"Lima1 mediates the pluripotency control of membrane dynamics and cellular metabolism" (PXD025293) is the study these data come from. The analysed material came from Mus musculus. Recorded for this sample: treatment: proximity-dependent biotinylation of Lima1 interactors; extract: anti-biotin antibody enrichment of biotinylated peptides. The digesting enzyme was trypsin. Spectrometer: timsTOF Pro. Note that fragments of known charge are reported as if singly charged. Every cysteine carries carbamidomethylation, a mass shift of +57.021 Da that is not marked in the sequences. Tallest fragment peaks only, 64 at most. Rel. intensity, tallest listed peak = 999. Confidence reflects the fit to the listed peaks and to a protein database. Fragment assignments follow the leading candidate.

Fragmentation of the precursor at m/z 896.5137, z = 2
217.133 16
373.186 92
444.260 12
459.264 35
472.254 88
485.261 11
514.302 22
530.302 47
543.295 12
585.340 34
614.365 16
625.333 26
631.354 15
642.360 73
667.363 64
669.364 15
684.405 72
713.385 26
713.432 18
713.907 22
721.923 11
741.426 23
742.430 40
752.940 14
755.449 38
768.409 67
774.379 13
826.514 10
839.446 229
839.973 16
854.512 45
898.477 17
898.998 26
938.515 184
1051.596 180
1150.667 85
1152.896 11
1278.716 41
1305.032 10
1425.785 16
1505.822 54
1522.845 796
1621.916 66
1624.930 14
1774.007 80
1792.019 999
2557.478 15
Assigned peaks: 459.26 [y4+] | 530.30 [y5+] | 667.36 [y6+] | 768.41 [y7+] | 839.45 [y8+] | 938.52 [y9+] | 1051.60 [y10+] | 1150.67 [y11+] | 1278.72 [y12+] | 1425.79 [y13+] | 1522.85 [y14+] | 1621.92 [y15+] | 839.97 [y16++] | 514.30 [b5+] | 642.36 [b6+] | 741.43 [b7+] | 854.51 [b8+] | 631.35 [y12-NH3++] | 1505.82 [y14-NH3+] | 625.33 [b6-NH3+] | 614.37 [a6+] | 713.43 [a7+] | 826.51 [a8+] | 1792.02 [prec+] | 373.19 [PFQ internal] | 472.25 [VPFQ internal] | 585.34 [PFQVL internal] | 684.41 [PFQVLV internal]
Rank 1: LGVPFQVLVATHAGLNR
Match confidence: very strong, 99%
Lower-ranked matches: none in contention
Formula: C82H134N24O21; Precursor mass error: -1.5 ppm; Matched intensity: 89%; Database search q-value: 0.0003; Protein match: Bifunctional polynucleotide phosphatase/kinase (Pnkp, Q9JLV6); Protein positions: 242-258; Species: Mus musculus; Neutral mass: 1791.013 Da; Order taken from the database: G14-R17